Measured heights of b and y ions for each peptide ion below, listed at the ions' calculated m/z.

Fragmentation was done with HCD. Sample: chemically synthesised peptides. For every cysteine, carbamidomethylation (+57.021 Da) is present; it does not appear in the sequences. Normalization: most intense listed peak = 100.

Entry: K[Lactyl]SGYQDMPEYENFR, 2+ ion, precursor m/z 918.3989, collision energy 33
(175.119,100) = y1
(288.155,31) = b2
(322.187,13) = y2
(345.177,34) = b3
(565.273,17) = y4
(728.336,22) = y5
(954.432,89) = y7
(1085.472,40) = y8
(1200.499,16) = y9
(1328.558,13) = y10

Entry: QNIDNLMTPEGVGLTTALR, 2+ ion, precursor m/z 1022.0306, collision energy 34
(175.119,17) = y1
(243.109,15) = b2
(288.203,3) = y2
(356.193,8) = b3
(359.240,3) = y3
(460.288,2) = y4
(471.220,4) = b4
(561.336,5) = y5
(585.263,3) = b5
(674.420,2) = y6
(698.347,2) = b6
(731.441,14) = y7
(829.387,2) = b7
(830.509,3) = y8
(887.531,16) = y9
(1016.573,4) = y10
(1113.626,100) = y11
(1214.674,44) = y12
(1345.714,39) = y13
(1458.798,9) = y14
(1572.841,9) = y15
(1687.868,7) = y16
(1800.952,3) = y17

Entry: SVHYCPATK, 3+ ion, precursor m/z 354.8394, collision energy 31
(147.113,37) = y1
(162.587,1) = b3^2
(187.108,12) = b2
(208.629,44) = y4^2
(248.160,70) = y2
(288.644,2) = y5^2
(319.198,44) = y3
(324.134,5) = b5^2
(324.167,64) = b3
(370.176,2) = y6^2
(372.660,4) = b6^2
(408.179,1) = b7^2
(416.250,100) = y4
(438.705,36) = y7^2
(458.703,1) = b8^2
(487.230,22) = b4
(488.239,13) = y8^2
(576.281,5) = y5
(647.261,29) = b5
(739.344,11) = y6
(815.350,1) = b7
(876.403,1) = y7

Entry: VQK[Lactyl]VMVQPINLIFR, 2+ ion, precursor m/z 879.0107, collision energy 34
(175.119,15) = y1
(228.134,30) = b2
(322.187,9) = y2
(428.250,100) = b3
(435.271,8) = y3
(527.319,16) = b4
(548.355,4) = y4
(658.359,9) = b5
(662.398,8) = y5
(665.389,1) = y11^2
(757.428,2) = b6
(775.482,3) = y6
(872.535,87) = y7
(1000.594,55) = y8
(1099.662,52) = y9
(1230.703,97) = y10
(1329.771,57) = y11
(1529.887,23) = y12

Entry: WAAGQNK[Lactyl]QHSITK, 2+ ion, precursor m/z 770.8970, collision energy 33
(147.113,28) = y1
(248.160,74) = y2
(258.124,100) = b2
(329.161,36) = b3
(361.245,17) = y3
(386.182,4) = b4
(448.277,51) = y4
(514.241,6) = b5
(514.280,7) = y8^2
(578.309,8) = y9^2
(585.336,55) = y5
(590.778,6) = b10^2
(606.820,42) = y10^2
(628.284,3) = b6
(642.339,97) = y11^2
(647.320,3) = b11^2
(677.857,47) = y12^2
(713.394,31) = y6
(828.400,4) = b7
(913.510,31) = y7
(956.458,6) = b8
(1027.553,56) = y8
(1093.517,13) = b9
(1155.612,15) = y9
(1180.549,12) = b10
(1212.633,72) = y10
(1283.670,81) = y11
(1293.633,9) = b11
(1354.707,32) = y12
(1394.681,4) = b12

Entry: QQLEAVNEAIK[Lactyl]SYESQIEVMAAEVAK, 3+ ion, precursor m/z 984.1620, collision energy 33
(147.113,27) = y1
(218.150,52) = y2
(257.124,25) = b2
(317.218,32) = y3
(370.208,19) = b3
(446.261,48) = y4
(474.247,14) = y9^2
(499.251,20) = b4
(517.298,52) = y5
(570.288,19) = b5
(588.335,63) = y6
(669.357,30) = b6
(719.376,78) = y7
(818.444,44) = y8
(912.442,19) = b8
(947.487,100) = y9
(983.479,59) = b9
(984.503,83) = y17^2
(1060.571,59) = y10
(1096.563,44) = b10
(1188.629,17) = y11
(1275.661,65) = y12
(1404.704,36) = y13
(1567.767,17) = y14
(1654.799,28) = y15

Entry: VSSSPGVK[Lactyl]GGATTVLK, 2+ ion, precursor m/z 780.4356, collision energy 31
(147.113,45) = y1
(187.108,15) = b2
(260.197,8) = y2
(274.140,6) = b3
(359.265,8) = y3
(458.225,2) = b5
(460.313,2) = y4
(473.782,2) = y9^2
(515.246,1) = b6
(523.316,9) = y10^2
(600.353,100) = y12^2
(601.307,5) = b13^2
(614.314,3) = b7
(632.398,2) = y6
(643.869,6) = y13^2
(689.419,11) = y7
(746.441,23) = y8
(946.557,16) = y9
(1045.625,13) = y10
(1102.647,1) = y11
(1199.699,24) = y12
(1201.606,2) = b13
(1286.731,11) = y13

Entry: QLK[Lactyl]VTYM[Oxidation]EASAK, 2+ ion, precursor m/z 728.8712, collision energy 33
(147.113,56) = y1
(218.150,22) = y2
(242.150,34) = b2
(305.182,36) = y3
(376.219,23) = y4
(442.266,47) = b3
(505.262,13) = y5
(652.297,7) = y6
(815.360,34) = y7
(916.408,100) = y8
(952.481,22) = b7
(1015.477,59) = y9
(1215.593,41) = y10

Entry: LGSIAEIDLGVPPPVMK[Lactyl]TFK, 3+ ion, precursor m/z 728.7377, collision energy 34
(147.113,17) = y1
(171.113,5) = b2
(258.145,11) = b3
(294.181,9) = y2
(371.229,5) = b4
(461.757,23) = y7^2
(510.283,100) = y8^2
(558.810,60) = y9^2
(571.309,8) = b6
(595.345,7) = y4
(726.385,19) = y5
(799.420,10) = b8
(825.454,13) = y6
(922.507,57) = y7
(969.525,7) = b10
(1019.550,46) = b19^2
(1019.559,46) = y8
(1116.612,53) = y9

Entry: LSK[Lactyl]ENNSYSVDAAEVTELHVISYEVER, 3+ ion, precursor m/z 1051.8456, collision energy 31
(175.119,25) = y1
(201.123,11) = b2
(304.162,5) = y2
(401.239,17) = b3
(403.230,8) = y3
(504.735,1) = b8^2
(530.282,20) = b4
(532.273,5) = y4
(566.293,6) = y9^2
(622.835,5) = y10^2
(644.325,7) = b5
(687.357,2) = y11^2
(690.818,2) = b12^2
(695.336,14) = y5
(726.336,4) = b13^2
(737.880,18) = y12^2
(758.368,15) = b6
(782.368,30) = y6
(787.415,14) = y13^2
(790.857,2) = b14^2
(845.400,11) = b7
(851.936,3) = y14^2
(887.455,11) = y15^2
(895.452,37) = y7
(922.973,22) = y16^2
(955.437,1) = b17^2
(980.487,56) = y17^2
(994.520,30) = y8
(1008.463,6) = b8
(1030.021,28) = y18^2
(1073.537,100) = y19^2
(1095.495,1) = b9
(1130.042,1) = b20^2
(1131.579,40) = y9
(1155.068,43) = y20^2
(1198.584,45) = y21^2
(1244.663,17) = y10
(1255.606,7) = y22^2
(1312.627,12) = y23^2
(1373.706,7) = y11
(1377.149,30) = y24^2
(1474.754,10) = y12
(1477.207,4) = y25^2
(1520.723,1) = y26^2
(1573.822,8) = y13
(1702.865,11) = y14
(1773.902,3) = y15
(1844.939,3) = y16

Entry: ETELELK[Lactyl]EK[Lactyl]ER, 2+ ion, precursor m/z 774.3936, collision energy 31
(175.119,100) = y1
(231.098,17) = b2
(304.162,6) = y2
(360.140,22) = b3
(473.224,15) = b4
(504.278,15) = y3
(602.267,8) = b5
(633.320,40) = y4
(687.338,12) = b10^2
(833.436,46) = y5
(946.520,54) = y6
(1075.563,47) = y7
(1188.647,24) = y8
(1317.690,8) = y9

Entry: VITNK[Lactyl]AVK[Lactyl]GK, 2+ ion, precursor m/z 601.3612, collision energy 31
(147.113,100) = y1
(204.134,55) = y2
(213.160,52) = b2
(314.207,15) = b3
(387.740,7) = y6^2
(404.250,61) = y3
(444.761,7) = y7^2
(495.285,33) = y8^2
(503.319,30) = y4
(574.356,58) = y5
(628.366,6) = b5
(699.404,6) = b6
(774.472,21) = y6
(798.472,3) = b7
(888.515,19) = y7
(989.563,52) = y8
(998.588,7) = b8
(1102.647,4) = y9

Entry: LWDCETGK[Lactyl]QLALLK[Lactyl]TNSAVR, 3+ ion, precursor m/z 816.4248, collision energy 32
(175.119,20) = y1
(274.187,12) = y2
(300.171,17) = b2
(345.224,14) = y3
(415.198,9) = b3
(424.235,15) = y7^2
(432.257,12) = y4
(480.777,10) = y8^2
(546.299,21) = y5
(647.347,100) = y6
(744.364,1) = b12^2
(847.463,69) = y7
(862.340,4) = b7
(900.964,1) = b14^2
(960.547,58) = y8
(1052.025,1) = b17^2
(1062.456,3) = b8
(1073.631,40) = y9
(1144.668,29) = y10
(1257.753,8) = y11

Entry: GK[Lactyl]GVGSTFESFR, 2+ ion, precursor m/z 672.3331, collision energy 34
(175.119,20) = y1
(258.145,42) = b2
(315.166,51) = b3
(322.187,2) = y2
(409.219,12) = y3
(538.262,5) = y4
(685.330,9) = y5
(786.378,11) = y6
(873.410,16) = y7
(930.432,94) = y8
(1029.500,19) = y9
(1086.521,100) = y10